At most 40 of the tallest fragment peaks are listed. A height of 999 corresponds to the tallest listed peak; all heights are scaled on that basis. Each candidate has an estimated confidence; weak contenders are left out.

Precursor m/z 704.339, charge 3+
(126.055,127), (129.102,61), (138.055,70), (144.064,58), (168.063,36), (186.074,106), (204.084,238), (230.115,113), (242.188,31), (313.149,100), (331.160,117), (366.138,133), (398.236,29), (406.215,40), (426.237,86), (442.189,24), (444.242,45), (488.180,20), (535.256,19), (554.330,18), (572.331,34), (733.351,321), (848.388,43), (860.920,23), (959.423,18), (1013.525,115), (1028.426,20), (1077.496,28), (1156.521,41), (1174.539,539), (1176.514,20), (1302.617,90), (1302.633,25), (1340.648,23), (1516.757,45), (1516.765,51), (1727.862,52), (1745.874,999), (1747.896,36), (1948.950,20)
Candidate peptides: {"TQTLKPTQDPTEC[Carbamidomethyl]VK with O-linked sugar of composition HexNAc1Hex1 (+365.132 Da); the site is not settled": 0.90}
Marked peaks: Y0 = 1745.87, y10 = 1174.54, y6 = 733.35, HexNAc = 204.08, HexHexNAc = 366.14, b3 = 331.16, b9 = 1013.53, b2 = 230.12, HexNAc-H2O = 186.07, b3-H2O = 313.15, b4-H2O = 426.24, HexNAc fragment = 138.06, y1-H2O = 129.10, HexNAc fragment = 144.06, y13 = 1516.77, b4 = 444.24, y7 = 848.39, y10-H2O = 1156.52, y3 = 406.22, HexNAc-2H2O = 168.06, b5 = 572.33, internal LK = 242.19, y9 = 1077.50, y11 = 1302.63, internal PTQD = 442.19, b12 = 1340.65, internal PTEC[Carbamidomethyl] = 488.18, Y1 = 1948.95, y4 = 535.26, y8-NH3 = 959.42, b5-H2O = 554.33

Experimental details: Proteins were subjected to digestion with trypsin.